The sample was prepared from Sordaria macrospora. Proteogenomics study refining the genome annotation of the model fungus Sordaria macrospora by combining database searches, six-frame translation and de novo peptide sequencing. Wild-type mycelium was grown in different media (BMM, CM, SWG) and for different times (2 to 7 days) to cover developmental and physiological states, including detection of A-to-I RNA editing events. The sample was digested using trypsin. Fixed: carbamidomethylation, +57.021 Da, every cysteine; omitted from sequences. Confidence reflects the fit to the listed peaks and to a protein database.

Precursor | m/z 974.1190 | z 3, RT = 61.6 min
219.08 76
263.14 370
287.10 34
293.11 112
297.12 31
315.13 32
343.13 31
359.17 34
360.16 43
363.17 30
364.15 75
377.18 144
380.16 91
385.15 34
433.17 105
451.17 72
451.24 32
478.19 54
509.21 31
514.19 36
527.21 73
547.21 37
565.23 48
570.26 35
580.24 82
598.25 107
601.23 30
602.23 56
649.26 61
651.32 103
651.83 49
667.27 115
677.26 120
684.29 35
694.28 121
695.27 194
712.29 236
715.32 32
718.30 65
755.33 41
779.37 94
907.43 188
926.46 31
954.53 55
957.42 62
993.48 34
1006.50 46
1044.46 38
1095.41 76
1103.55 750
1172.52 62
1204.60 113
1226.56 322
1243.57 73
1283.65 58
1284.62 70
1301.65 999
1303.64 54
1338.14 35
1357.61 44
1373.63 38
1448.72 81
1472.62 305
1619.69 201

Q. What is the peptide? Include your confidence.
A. DMPSMRPAASQANDFPTPVQQAEFER, near certain, 99%

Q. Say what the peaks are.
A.
219.08: a2
360.16: internal-DFP
451.24: y3
651.32: y5
718.30: b6
779.37: y6
907.43: y7
957.42: b9
1006.50: y8
1044.46: b10
1103.55: y9
1172.52: b11
1204.60: y10
1226.56: b23-18^2+
1243.57: b12
1283.65: y11-18
1284.62: y11-17
1301.65: y11
1357.61: b13
1373.63: b25^2+
1448.72: y12
1472.62: b14
1619.69: b15